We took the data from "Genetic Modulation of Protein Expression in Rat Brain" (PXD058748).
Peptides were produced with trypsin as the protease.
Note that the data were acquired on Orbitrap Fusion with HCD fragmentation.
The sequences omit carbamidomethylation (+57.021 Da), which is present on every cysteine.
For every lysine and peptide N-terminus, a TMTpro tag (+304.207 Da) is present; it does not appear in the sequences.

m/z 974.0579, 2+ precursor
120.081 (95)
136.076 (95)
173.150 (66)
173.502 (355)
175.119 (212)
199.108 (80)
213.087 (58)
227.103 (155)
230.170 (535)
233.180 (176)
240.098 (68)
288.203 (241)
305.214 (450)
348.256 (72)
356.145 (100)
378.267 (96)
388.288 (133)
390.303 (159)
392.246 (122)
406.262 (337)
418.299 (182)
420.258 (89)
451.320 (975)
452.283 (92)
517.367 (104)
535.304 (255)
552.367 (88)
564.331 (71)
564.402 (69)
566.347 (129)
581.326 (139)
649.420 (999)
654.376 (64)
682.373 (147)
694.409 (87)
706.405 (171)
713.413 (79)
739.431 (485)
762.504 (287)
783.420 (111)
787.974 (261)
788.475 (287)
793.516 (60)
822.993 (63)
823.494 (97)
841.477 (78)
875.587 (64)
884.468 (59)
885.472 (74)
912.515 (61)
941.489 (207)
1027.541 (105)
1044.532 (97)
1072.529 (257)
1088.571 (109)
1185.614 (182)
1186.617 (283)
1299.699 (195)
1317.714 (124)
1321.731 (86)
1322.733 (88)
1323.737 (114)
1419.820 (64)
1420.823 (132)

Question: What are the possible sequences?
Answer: TEFTTGMILPTK, near certain, 99%

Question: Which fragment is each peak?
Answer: 120.08: imm(F), 305.21: whole tag, 378.27: a1, 406.26: b1, 451.32: y1, 535.30: b2, 552.37: y2, 649.42: y3, 654.38: a3, 682.37: b3, 762.50: y4, 783.42: b4, 875.59: y5, 884.47: b5, 941.49: b6, 1044.53: a7, 1072.53: b7, 1185.61: b8